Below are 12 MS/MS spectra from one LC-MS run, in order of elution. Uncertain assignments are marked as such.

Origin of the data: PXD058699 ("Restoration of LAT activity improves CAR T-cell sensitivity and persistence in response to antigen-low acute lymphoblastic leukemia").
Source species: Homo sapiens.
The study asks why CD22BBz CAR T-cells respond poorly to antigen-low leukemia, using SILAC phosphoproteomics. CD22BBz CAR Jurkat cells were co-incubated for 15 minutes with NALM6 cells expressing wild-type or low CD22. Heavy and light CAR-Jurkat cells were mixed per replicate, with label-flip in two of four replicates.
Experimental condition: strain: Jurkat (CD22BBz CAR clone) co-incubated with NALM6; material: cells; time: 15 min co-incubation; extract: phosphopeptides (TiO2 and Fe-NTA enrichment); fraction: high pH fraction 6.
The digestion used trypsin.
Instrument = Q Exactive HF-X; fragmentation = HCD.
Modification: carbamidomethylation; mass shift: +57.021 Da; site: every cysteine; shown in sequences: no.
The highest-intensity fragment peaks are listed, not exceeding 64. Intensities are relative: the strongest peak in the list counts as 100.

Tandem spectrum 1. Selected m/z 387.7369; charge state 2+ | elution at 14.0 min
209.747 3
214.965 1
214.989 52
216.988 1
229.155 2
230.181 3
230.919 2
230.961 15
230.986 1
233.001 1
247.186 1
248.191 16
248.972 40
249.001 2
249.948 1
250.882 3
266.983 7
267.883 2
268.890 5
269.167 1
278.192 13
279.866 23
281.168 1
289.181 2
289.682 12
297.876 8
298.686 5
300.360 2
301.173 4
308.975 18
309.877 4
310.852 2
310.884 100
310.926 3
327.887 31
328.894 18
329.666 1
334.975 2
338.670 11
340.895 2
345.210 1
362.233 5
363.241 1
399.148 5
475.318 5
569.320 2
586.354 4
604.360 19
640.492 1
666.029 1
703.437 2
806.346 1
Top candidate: AVELNPK[Label:2H(4)]
Conf.: fairly high
Fragment ions: y5 = 604.360; y2 = 248.191; y4 = 475.318; y3 = 362.233; y5-H2O = 586.354; y2-H2O = 230.181; y3-NH3 = 345.210

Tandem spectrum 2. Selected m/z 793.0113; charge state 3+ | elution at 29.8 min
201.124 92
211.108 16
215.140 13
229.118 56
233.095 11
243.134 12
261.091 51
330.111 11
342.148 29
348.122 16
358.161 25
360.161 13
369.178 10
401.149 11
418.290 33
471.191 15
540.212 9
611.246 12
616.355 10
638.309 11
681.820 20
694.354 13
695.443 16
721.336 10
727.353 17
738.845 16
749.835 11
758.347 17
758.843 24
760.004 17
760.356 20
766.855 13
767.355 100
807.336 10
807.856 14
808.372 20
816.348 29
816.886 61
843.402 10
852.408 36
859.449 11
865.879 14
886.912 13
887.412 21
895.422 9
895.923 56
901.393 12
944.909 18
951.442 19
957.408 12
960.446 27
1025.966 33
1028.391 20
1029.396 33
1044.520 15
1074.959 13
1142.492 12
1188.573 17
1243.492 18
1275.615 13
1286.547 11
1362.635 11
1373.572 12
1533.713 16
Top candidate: EVM[Oxidation]ES[Phospho]AVGNSSGSGQNEESPRK picked at isotope +2
Conf.: fairly high
Fragment ions: y15++ = 767.355; a2 = 201.124; y16++ = 816.886; b2 = 229.118; y17++ = 852.408; y15-NH3++ = 758.843; y18-H3PO4++ isotope = 887.412; y13++ = 681.820; y16-NH3++ = 808.372; y19-H3PO4++ = 951.442; y15-H2O++ = 758.347; y11 = 1188.573; y14++ = 738.845; b2-H2O = 211.108; y15 = 1533.713; y9 = 1044.520; y12 = 1275.615; y18-H3PO4++ = 886.912; y13 = 1362.635; y12++ = 638.309; y7 = 859.449; y5 = 616.355; y17-H2O++ = 843.402

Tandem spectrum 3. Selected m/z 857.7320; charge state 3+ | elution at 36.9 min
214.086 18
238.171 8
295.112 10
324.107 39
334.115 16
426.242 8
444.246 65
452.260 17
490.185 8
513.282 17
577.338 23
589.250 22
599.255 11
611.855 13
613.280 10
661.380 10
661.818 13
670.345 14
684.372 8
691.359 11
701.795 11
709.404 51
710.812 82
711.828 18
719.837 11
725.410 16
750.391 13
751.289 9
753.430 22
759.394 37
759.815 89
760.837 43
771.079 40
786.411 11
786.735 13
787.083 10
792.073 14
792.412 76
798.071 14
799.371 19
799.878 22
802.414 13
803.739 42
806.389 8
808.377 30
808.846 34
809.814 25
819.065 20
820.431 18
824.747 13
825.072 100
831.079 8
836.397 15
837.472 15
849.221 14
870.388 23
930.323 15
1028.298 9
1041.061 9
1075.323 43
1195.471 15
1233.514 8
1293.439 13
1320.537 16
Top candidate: FM[Oxidation]EQSR[Label:13C(6)]S[Phospho]PSVS[Phospho]PSK[Label:2H(4)]QPVSTSSK[Label:2H(4)]
Conf.: medium
Also possible: FM[Oxidation]EQS[Phospho]R[Label:13C(6)]SPSVS[Phospho]PSK[Label:2H(4)]QPVSTSSK[Label:2H(4)] [very low]
Fragment ions, assuming the first: precursor-H3PO4+++ = 825.072; y7 = 709.404; b7-H3PO4 = 870.388; y11++ = 577.338; y15-H3PO4++ = 753.430; y8-NH3 = 820.431; y5 = 513.282; b11-H3PO4 = 1320.537; precursor-CH4SO+++ = 836.397; y15++ = 802.414; y12-H3PO4++ = 611.855; y13-H3PO4++ = 661.380; b2 = 295.112; y2 = 238.171; b10-H2O = 1233.514

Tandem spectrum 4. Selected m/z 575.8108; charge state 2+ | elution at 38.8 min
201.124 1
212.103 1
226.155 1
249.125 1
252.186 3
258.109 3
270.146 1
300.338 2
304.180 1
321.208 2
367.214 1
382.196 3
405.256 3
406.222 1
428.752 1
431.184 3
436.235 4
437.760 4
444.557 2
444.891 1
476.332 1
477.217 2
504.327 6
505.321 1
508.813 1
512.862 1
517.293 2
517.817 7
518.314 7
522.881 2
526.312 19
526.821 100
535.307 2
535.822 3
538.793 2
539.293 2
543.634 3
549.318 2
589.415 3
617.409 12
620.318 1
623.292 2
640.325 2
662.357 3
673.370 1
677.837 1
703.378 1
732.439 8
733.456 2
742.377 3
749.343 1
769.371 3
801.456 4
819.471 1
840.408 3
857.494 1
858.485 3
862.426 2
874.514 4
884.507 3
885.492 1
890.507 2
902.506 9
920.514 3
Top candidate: R[Label:13C(6)]LEVLDS[Phospho]TK[Label:2H(4)]
Conf.: medium
Also possible: R[Label:13C(6)]LEVLDST[Phospho]K[Label:2H(4)] [very low]
Fragment ions, assuming the first: precursor-H3PO4++ = 526.821; b5 = 617.409; b8-H3PO4 = 902.506; b6 = 732.439; b4 = 504.327; b7-H3PO4 = 801.456; y4-H3PO4 = 436.235; b3 = 405.256; a5 = 589.415; y2 = 252.186; y3-H3PO4 = 321.208; y8-H3PO4 = 890.507; y5-H3PO4 = 549.318; a4 = 476.332

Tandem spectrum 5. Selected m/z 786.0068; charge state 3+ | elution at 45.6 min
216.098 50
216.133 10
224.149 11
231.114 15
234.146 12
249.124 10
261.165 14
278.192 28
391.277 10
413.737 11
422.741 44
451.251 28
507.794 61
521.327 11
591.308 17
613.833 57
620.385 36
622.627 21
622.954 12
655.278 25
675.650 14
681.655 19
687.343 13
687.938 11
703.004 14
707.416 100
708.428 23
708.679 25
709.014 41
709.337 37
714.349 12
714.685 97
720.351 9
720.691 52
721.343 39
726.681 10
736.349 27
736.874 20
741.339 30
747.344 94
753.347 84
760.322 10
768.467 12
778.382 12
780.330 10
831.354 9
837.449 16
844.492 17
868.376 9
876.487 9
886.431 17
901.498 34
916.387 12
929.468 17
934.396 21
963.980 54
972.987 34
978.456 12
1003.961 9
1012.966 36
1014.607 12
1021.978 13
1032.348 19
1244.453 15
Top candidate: TNSS[Phospho]DSER[Label:13C(6)]S[Phospho]PDLGHSTQIPR[Label:13C(6)]
Conf.: medium
Also possible: TNS[Phospho]SDSER[Label:13C(6)]S[Phospho]PDLGHSTQIPR[Label:13C(6)] [very low]
Fragment ions, assuming the first: y6 = 707.416; precursor-H3PO4+++ = 753.347; y9++ = 507.794; y11++ = 613.833; b2 = 216.098; y7++ = 422.741; y5 = 620.385; y8 = 901.498; y8++ = 451.251; y2 = 278.192; y15++ = 886.431; y15-H3PO4++ = 837.449; b11-H3PO4 = 1244.453; y2-NH3 = 261.165; y18-H3PO4++ = 1021.978; y17-H3PO4++ = 978.456; y7-H2O++ = 413.737; precursor-NH3+++ = 780.330; y3 = 391.277

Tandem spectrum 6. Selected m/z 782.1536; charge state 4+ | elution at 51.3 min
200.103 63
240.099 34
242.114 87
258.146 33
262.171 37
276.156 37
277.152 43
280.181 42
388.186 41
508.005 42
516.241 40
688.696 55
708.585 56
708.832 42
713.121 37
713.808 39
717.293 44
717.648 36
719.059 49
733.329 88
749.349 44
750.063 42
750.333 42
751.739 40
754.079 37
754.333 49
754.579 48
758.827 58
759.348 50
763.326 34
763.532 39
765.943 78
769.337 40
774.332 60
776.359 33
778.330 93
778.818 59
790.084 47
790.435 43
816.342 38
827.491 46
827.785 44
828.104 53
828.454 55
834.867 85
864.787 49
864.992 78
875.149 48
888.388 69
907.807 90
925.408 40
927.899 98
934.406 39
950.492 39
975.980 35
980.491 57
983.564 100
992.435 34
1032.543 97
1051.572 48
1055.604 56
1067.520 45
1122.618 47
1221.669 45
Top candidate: STAQQELDGK[Label:2H(4)]PAS[Phospho]PTPVIVASHTANK[Label:2H(4)]EEK[Label:2H(4)]
Conf.: fairly high
Fragment ions: y19-H3PO4++ = 983.564; y19++ = 1032.543; b3-H2O = 242.114; y16++ = 864.992; y14++ = 765.943; y19+++ = 688.696; y9 = 1051.572; y10 = 1122.618; y22+++ = 790.084; y11 = 1221.669; y23+++ = 827.785; y2 = 280.181; b4 = 388.186; b5 = 516.241; y21+++ = 751.739; y2-H2O = 262.171; int(VAS) = 258.146

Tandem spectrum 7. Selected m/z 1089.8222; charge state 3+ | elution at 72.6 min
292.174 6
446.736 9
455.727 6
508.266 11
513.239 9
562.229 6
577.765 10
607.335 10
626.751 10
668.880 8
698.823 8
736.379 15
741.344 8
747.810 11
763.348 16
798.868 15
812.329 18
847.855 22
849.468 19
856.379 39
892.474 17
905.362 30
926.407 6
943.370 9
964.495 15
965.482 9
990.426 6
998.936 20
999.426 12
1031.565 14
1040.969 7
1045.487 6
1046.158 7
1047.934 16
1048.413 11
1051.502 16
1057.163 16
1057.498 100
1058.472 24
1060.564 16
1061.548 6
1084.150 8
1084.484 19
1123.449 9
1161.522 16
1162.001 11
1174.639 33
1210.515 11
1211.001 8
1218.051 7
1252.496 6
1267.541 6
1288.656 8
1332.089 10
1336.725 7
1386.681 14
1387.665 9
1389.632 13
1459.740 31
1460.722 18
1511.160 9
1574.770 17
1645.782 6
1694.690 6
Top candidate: R[Label:13C(6)]ER[Label:13C(6)]EES[Phospho]EDELEEANGNNPIDIEVDQNK[Label:2H(4)]
Conf.: fairly high
Fragment ions: y10 = 1174.639; y13 = 1459.740; b13++ = 847.855; precursor-NH3+++ isotope = 1084.484; y7 = 849.468; b12++ = 812.329; y9-NH3 = 1060.564; b12-H3PO4++ = 763.348; precursor-H3PO4+++ = 1057.163; y8 = 964.495; b13-H3PO4++ = 798.868; y6 = 736.379; b11++ = 747.810; y4 = 508.266; b9++ = 626.751; y5 = 607.335; b9-H3PO4++ = 577.765; b8-H3PO4++ = 513.239; b8 = 1123.449; b11-H3PO4++ = 698.823; y11 = 1288.656; precursor-NH3+++ = 1084.150; b7-H2O = 990.426; b9 = 1252.496; b8++ = 562.229; b2 = 292.174; b13 = 1694.690; b7-H3PO4++ = 455.727

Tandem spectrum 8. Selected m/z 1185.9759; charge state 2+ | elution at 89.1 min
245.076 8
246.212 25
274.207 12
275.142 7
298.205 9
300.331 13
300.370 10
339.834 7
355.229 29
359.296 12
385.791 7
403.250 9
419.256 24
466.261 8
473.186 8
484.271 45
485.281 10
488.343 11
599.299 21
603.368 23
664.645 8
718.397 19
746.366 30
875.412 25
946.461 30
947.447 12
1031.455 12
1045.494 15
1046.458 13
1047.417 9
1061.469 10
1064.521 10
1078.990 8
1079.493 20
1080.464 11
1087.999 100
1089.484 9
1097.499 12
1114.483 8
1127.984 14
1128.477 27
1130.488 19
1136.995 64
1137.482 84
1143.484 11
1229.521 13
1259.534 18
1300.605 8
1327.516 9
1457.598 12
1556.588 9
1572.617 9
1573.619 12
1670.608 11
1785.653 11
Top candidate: LK[Label:2H(4)]LEDDS[Phospho]EES[Phospho]DAEFDEGFK[Label:2H(4)]
Conf.: high
Fragment ions: precursor-H3PO4++ = 1136.995; y4 = 484.271; y8 = 946.461; y6 = 746.366; y3 = 355.229; b2 = 246.212; y7 = 875.412; b5 = 603.368; y5 = 599.299; b6 = 718.397; y10-H3PO4 = 1130.488; y11-H3PO4 = 1259.534; b9-H3PO4 = 1045.494; b3 = 359.296; y14-H3PO4 = 1670.608; y18-H3PO4++ = 1080.464; y15-H3PO4 = 1785.653; b4 = 488.343; b9 = 1143.484; y9 = 1061.469; y2 = 298.205; b11-H3PO4 = 1327.516; int(ED) = 245.076; y4-H2O = 466.261

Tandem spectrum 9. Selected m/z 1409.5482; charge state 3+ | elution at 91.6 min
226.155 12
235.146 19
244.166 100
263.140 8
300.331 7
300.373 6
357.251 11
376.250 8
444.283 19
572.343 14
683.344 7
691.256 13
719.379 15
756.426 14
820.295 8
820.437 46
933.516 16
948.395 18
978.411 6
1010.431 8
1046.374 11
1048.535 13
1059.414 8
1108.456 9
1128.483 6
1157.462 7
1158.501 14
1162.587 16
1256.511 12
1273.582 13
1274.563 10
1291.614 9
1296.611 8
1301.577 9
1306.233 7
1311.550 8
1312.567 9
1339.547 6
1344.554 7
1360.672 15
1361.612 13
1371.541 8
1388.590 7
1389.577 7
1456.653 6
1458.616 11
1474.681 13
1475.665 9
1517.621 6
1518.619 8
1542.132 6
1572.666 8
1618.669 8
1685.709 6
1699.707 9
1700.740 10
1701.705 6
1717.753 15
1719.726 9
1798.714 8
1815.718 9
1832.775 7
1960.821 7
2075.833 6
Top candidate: YVES[Phospho]DDEKPLDDETVNEDAS[Phospho]NENS[Phospho]ENDITM[Oxidation]QSLPK
Conf.: fairly high
Fragment ions: y2 = 244.166; a2 = 235.146; y4 = 444.283; b8-H3PO4 = 948.395; y8 = 933.516; y10 = 1162.587; b15-H3PO4 = 1717.753; y6 = 719.379; y5 = 572.343; y7-CH4SO = 756.426; y13-H3PO4 = 1474.681; b6-H3PO4 = 691.256; y9 = 1048.535; b10 = 1256.511; y2-H2O = 226.155; y3 = 357.251; b8 = 1046.374; y12 = 1458.616; b15 = 1815.718; y11 = 1291.614; y13 = 1572.666; b14-H3PO4 = 1618.669; b7-H3PO4 = 820.295; b2 = 263.140; b15-NH3 = 1798.714; b11 = 1371.541; b13-H3PO4 isotope = 1518.619; b12-H3PO4 = 1388.590; b17-H3PO4 = 1960.821; b20-H3PO4++ = 1157.462; y17-H3PO4++ = 978.411; b13-H3PO4 = 1517.621; y14 = 1701.705; y27-H3PO4++ = 1542.132

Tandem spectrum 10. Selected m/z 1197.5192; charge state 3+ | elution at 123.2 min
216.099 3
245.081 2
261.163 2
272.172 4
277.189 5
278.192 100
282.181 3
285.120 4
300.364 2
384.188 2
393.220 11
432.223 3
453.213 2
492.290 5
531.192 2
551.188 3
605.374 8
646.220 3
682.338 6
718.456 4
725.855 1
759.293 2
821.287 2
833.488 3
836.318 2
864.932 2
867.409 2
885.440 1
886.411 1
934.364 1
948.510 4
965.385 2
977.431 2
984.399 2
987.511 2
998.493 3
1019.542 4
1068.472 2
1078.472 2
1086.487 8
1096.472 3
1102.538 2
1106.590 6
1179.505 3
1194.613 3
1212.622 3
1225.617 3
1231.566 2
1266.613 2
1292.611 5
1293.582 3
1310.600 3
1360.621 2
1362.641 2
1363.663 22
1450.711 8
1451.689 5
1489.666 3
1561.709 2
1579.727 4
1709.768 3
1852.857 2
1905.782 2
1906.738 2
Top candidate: SQS[Phospho]VS[Phospho]PTSFLTISNEGSEESPCSADDLLVDPR[Label:13C(6)]
Conf.: low
Also possible: SQS[Phospho]VSPTS[Phospho]FLTISNEGSEESPCSADDLLVDPR[Label:13C(6)] [very low]; SQSVS[Phospho]PTS[Phospho]FLTISNEGSEESPCSADDLLVDPR[Label:13C(6)] [very low]; S[Phospho]QSVS[Phospho]PTSFLTISNEGSEESPCSADDLLVDPR[Label:13C(6)] [very low]
Fragment ions, assuming the first: y2 = 278.192; y12 = 1363.663; y3 = 393.220; y5 = 605.374; y13 = 1450.711; y10 = 1106.590; y12++ = 682.338; y4 = 492.290; b3-H3PO4 = 285.120; y9 = 1019.542; y8 = 948.510; y6 = 718.456; y14 = 1579.727; b12-H3PO4 = 1310.600; b10-H3PO4 = 1096.472; y7 = 833.488; int(PCSADD) = 646.220; b2 = 216.099; b5-H3PO4 = 551.188; b4-H3PO4 = 384.188; y11 = 1266.613; y17 = 1852.857; int(PCSAD) = 531.192; y2-NH3 = 261.163; b8-H3PO4 = 836.318; y14-H2O = 1561.709; y13++ = 725.855

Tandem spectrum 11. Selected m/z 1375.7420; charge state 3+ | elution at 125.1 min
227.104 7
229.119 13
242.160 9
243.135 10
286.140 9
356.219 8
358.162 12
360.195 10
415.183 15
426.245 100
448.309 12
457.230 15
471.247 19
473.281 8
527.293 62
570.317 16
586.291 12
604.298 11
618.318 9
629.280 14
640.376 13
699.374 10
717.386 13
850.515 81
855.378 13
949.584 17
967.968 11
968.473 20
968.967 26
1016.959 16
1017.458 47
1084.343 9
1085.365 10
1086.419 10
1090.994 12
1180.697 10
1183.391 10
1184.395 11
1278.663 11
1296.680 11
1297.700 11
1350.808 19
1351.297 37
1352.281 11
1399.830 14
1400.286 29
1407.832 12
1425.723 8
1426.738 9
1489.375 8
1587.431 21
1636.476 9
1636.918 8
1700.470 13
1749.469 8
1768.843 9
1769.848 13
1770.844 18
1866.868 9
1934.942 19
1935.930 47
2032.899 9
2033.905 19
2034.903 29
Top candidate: VEGEVDPEPVYIPTPSVIEPMK[Label:2H(4)]PLLLPQPEVLS[Phospho]PTVK[Label:2H(4)]
Conf.: fairly high
Fragment ions: y25-H3PO4++ = 1350.808; b4 = 415.183; b6 = 629.280; b8 = 855.378; b2 = 229.119; y4 = 448.309; y11 = 1278.663; y11-H3PO4 = 1180.697; b3 = 286.140

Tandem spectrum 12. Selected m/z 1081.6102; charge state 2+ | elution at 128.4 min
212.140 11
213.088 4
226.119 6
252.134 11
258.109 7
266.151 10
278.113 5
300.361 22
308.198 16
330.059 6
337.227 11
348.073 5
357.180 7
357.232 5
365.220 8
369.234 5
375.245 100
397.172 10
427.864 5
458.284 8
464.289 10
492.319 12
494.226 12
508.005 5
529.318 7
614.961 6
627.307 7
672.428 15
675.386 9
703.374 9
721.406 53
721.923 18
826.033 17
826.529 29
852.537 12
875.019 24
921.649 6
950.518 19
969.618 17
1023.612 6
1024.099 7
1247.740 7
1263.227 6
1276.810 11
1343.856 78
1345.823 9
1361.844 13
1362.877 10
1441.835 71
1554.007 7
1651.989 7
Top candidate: QEVGPPLPPLLAPLIAT[Phospho]PPR[Label:13C(6)]
Conf.: high
Fragment ions: y3 = 375.245; y13-H3PO4 = 1343.856; y13 = 1441.835; y13++ = 721.406; y16-H3PO4++ isotope = 826.529; y16++ = 875.019; y8 = 950.518; y16-H3PO4++ = 826.033; int(PPL) = 308.198; y13-H3PO4++ = 672.428; int(PPLLA) = 492.319; y8-H3PO4 = 852.537; b5-NH3 = 494.226; int(GPP) = 252.134; b4-NH3 = 397.172; b7-H2O = 703.374; int(GPPL) = 365.220; y4-H3PO4 = 458.284; y15-H3PO4 = 1554.007; b2 = 258.109; y5-H3PO4 = 529.318; y15 = 1651.989; y5 = 627.307; y11 = 1247.740; b3 = 357.180